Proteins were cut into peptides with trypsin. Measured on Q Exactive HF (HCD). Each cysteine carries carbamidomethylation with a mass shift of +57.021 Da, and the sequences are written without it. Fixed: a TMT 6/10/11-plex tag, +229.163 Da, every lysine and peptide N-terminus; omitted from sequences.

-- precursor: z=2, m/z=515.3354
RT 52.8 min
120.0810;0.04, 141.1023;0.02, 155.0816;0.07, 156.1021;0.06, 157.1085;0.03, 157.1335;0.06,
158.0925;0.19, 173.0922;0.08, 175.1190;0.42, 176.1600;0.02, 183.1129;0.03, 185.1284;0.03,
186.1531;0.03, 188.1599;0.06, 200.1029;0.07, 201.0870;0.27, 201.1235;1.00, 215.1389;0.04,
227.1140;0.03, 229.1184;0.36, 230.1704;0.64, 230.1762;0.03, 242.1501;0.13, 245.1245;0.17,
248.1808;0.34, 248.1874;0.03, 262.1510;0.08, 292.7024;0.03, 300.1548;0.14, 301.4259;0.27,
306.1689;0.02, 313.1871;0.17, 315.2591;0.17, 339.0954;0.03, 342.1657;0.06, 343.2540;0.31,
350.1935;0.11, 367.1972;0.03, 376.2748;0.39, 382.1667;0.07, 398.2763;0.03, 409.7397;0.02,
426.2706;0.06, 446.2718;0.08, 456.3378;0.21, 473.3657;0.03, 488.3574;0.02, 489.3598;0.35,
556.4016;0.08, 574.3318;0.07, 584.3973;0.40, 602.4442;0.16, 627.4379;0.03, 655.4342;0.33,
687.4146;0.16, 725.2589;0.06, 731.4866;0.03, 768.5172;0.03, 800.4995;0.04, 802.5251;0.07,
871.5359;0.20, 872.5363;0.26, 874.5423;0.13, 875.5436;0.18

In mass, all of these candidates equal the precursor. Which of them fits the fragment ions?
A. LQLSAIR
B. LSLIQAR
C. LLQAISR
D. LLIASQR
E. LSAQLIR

LLQAISR, choice C. Number of matched b and y ions: 5 for A, 3 for B, 10 for C, 5 for D and 3 for E.

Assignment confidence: 0.90
Alternative assignments: LLQALSR (0.10)
Labelled peaks (first sequence): {"y1": 175.1190, "y2": 262.1510, "y4": 446.2718, "y5": 574.3318, "y6": 687.4146, "b1": 343.2540, "b2": 456.3378, "b3": 584.3973, "b4": 655.4342, "b5": 768.5172, "y1-H2O": 157.1085, "y1-NH3": 158.0925, "y2-NH3": 245.1245, "a1": 315.2591, "a3": 556.4016, "a4": 627.4379, "internal LQA": 313.1871, "internal LQAI": 426.2706, "whole tag": 230.1704}